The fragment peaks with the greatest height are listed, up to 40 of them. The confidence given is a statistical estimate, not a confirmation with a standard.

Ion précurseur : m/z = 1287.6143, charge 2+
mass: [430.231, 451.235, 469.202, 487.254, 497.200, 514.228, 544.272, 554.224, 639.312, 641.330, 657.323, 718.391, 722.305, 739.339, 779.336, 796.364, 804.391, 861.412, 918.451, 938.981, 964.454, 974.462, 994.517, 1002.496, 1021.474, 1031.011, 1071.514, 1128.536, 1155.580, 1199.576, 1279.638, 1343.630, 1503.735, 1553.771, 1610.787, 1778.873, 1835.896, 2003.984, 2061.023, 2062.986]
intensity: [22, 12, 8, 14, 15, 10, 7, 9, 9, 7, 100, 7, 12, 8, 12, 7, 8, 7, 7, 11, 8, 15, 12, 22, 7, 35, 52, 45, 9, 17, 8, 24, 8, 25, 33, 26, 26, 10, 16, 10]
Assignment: unknown
Measured neutral mass: 2573.214 Da

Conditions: The sample: material: bone; organism: Xiphias gladius (swordfish); extract: EDTA-decalcified, heat-gelatinized collagen, trypsin digest. Proteins were proteolysed with trypsin. Peptides were fragmented with HCD and the spectra were recorded on Q Exactive.